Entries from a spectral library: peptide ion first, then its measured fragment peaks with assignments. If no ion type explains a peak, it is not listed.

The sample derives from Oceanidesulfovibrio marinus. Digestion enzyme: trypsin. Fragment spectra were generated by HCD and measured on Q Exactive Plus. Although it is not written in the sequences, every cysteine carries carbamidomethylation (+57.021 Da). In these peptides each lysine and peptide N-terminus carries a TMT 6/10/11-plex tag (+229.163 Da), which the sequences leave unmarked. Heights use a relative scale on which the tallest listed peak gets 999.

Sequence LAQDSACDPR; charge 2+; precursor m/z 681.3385
<133.043, 10> <imm(C(cam))>
<175.119, 95> <y1>
<213.087, 10> <internal-DP>
<230.170, 61> <cleaved tag>
<254.161, 19> <y2-18>
<255.145, 41> <y2-17>
<272.171, 999> <y2>
<315.259, 19> <a1>
<343.253, 42> <b1>
<414.291, 22> <b2>
<542.349, 19> <b3>
<657.376, 63> <b4>
<705.298, 13> <y6>
<744.407, 11> <b5>
<1090.503, 306> <b8>
Certainty: firm